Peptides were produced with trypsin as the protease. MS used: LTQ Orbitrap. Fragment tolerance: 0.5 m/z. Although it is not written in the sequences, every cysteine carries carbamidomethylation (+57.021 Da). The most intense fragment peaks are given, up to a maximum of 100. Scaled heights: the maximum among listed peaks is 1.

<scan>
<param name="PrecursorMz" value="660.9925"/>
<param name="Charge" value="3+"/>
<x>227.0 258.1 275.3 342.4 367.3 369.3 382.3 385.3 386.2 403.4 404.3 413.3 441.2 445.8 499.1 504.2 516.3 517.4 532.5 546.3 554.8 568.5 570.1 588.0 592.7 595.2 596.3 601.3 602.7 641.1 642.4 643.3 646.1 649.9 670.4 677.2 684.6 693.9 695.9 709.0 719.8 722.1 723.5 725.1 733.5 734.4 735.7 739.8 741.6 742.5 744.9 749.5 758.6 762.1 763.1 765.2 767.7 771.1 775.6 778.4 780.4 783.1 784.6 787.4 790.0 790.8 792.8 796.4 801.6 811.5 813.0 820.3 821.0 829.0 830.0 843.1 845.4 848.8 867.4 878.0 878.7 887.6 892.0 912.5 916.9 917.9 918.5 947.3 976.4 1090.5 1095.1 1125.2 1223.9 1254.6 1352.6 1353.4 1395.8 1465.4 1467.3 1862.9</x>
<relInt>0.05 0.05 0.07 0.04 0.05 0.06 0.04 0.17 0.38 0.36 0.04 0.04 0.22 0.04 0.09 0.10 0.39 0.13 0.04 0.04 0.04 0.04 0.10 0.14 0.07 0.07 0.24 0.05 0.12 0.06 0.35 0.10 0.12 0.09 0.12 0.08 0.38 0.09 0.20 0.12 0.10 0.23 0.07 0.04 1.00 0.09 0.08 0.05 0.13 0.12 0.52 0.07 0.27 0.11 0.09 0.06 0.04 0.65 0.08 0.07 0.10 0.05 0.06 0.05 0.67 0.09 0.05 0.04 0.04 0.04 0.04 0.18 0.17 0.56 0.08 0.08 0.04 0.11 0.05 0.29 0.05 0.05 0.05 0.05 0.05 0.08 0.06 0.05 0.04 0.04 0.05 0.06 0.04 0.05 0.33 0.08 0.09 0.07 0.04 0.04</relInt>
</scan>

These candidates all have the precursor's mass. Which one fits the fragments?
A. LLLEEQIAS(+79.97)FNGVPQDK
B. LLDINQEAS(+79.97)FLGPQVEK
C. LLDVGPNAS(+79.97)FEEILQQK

Choose C, LLDVGPNAS(+79.97)FEEILQQK. b and y ions matched in the spectrum: 5 for A, 7 for B and 21 for C.

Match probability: 99%
Peak labels:
m/z 275.3: y2+ +QK
m/z 403.4: y3+ +Q
m/z 516.3: y4+ +L
m/z 758.6: y6+ +EI
m/z 887.6: y7+ +E
m/z 601.3: y9++ +S(+79.97)F
m/z 693.9: y11++ +NA
m/z 771.1: y13++ +GP
m/z 820.3: y14++ +V
m/z 878.0: y15++ +D
m/z 227.0: b2+ +LL
m/z 342.4: b3+ +D
m/z 441.2: b4+ +V
m/z 595.2: b6+ +GP
m/z 780.4: b8+ +NA
m/z 947.3: b9+ +S(+79.97)
m/z 1352.6: b12+ +FEE
m/z 677.2: b12++
m/z 733.5: b13++ +I
m/z 790.0: b14++ +L
m/z 917.9: b16++ +QQ
m/z 258.1: y2-NH3+
m/z 385.3: y3-H2O+
m/z 386.2: y3-NH3+
m/z 588.0: y10-H3PO4++
m/z 722.1: y13-H3PO4++
m/z 762.1: y13-H2O++
m/z 811.5: y14-H2O++
m/z 829.0: y15-H3PO4++
m/z 499.1: b10-H3PO4++
m/z 684.6: b13-H3PO4++
m/z 413.3: a4+
m/z 404.3: y3+ M+1
m/z 517.4: y4+ M+1
m/z 1353.4: b12+ M+1